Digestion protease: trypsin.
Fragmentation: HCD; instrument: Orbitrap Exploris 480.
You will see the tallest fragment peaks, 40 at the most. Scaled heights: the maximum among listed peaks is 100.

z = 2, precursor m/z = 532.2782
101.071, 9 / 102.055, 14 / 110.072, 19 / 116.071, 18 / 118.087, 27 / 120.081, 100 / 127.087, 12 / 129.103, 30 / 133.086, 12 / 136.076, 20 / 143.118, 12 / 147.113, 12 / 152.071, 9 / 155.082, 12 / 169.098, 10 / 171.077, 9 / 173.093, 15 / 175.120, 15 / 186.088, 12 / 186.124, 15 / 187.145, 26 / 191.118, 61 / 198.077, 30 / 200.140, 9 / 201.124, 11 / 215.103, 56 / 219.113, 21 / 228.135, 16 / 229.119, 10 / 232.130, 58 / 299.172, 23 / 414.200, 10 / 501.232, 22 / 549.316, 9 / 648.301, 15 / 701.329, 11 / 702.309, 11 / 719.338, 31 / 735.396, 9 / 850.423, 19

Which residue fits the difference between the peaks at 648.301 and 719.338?
Delta = 71.037; match: alanine (A) (residue mass 71.037).

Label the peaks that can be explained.
118.087 → y1 +V
232.130 → y2 +N
219.113 → b2 +AF
648.301 → b6
719.338 → b7 +A
215.103 → y2-NH3
701.329 → b7-H2O
702.309 → b7-NH3
191.118 → a2
186.088 → internal NA
200.140 → internal LN-CO
201.124 → internal DL-CO
228.135 → internal LN
229.119 → internal DL
299.172 → internal LNA
414.200 → internal DLNA
120.081 → imm(F)

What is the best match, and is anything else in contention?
{"AFSDLNAINV": "99%"}

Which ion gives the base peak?
You are looking at imm(F) at m/z 120.081, which corresponds to the immonium ion of phenylalanine.

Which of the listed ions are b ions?
b2, b6 and b7.

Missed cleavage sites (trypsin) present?
The peptide contains none.